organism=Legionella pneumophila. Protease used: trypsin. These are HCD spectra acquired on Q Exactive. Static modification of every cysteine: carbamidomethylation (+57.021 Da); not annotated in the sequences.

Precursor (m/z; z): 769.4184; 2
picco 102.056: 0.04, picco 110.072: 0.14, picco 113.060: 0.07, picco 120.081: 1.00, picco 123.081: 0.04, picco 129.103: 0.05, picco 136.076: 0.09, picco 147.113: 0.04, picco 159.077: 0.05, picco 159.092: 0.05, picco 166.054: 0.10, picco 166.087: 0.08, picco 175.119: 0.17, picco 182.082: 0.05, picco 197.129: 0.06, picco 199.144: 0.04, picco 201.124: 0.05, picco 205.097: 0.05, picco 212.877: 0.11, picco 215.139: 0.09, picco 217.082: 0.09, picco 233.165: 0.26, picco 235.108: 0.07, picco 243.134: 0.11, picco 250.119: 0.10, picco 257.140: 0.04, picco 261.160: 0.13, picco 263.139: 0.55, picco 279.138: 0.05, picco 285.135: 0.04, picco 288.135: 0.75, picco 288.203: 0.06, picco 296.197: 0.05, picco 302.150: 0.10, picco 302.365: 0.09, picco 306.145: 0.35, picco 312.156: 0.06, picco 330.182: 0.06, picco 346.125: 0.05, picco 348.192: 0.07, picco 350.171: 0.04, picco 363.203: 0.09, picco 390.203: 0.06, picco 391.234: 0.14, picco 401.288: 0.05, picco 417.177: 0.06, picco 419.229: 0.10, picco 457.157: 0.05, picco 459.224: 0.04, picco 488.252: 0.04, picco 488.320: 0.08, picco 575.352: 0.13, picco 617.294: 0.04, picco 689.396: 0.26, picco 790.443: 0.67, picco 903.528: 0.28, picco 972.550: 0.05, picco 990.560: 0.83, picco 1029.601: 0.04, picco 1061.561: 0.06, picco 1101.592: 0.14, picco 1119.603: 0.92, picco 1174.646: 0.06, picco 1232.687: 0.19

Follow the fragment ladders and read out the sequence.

The precursor's neutral mass is 1536.822 Da, given m/z 769.4184 and charge 2+.

y series from the C-terminal end, starting value H2O + H+ (19.018):
y1 175.119: +156.101 = R
y2 288.203: +113.084 = L/I
y3 401.288: +113.085 = L/I
y4 488.320: +87.032 = S
y5 575.352: +87.032 = S
y6 689.396: +114.044 = N
y7 790.443: +101.047 = T
y8 903.528: +113.085 = L/I
y9 990.560: +87.032 = S
y10 1119.603: +129.043 = E
y11 1232.687: +113.084 = L/I
End of the y ladder to MH+: 305.14 = an unread stretch

The b ions, taken from the N-terminus, build up from a proton (1.007):
b2 159.077: +158.070 = possibly A + S, or G + T (order not shown)
b3 306.145: +147.068 = F
b4 419.229: +113.084 = L/I

Together the steps give {158.070}FLESLTNSSLLR, with each open stretch written as its mass. Read L as L or I.

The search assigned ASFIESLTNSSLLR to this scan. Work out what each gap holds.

158.070 Da is AS, whose residues add up to 158.069.
Whole peptide: calculated 1536.815 Da, measured 1536.822.

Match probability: 99%
Fragment matches: 102.056 = imm(E), 120.081 = imm(F), 159.077 = b2+, 175.119 = y1+, 197.129 = LT-H2O internal, 201.124 = SL internal, 215.139 = LT internal, 217.082 = ES internal, 233.165 = FI-CO internal, 235.108 = SF internal, 243.134 = IE internal, 261.160 = FI internal, 288.135 = b3-H2O+, 288.203 = y2+, 306.145 = b3+, 330.182 = SFI-H2O internal, 348.192 = SFI internal, 390.203 = FIE internal, 391.234 = a4+, 401.288 = y3+, 419.229 = b4+, 488.320 = y4+, 575.352 = y5+, 617.294 = b6-H2O+, 689.396 = y6+, 790.443 = y7+, 903.528 = y8+, 972.550 = y9-H2O+, 990.560 = y9+, 1101.592 = y10-H2O+, 1119.603 = y10+, 1232.687 = y11+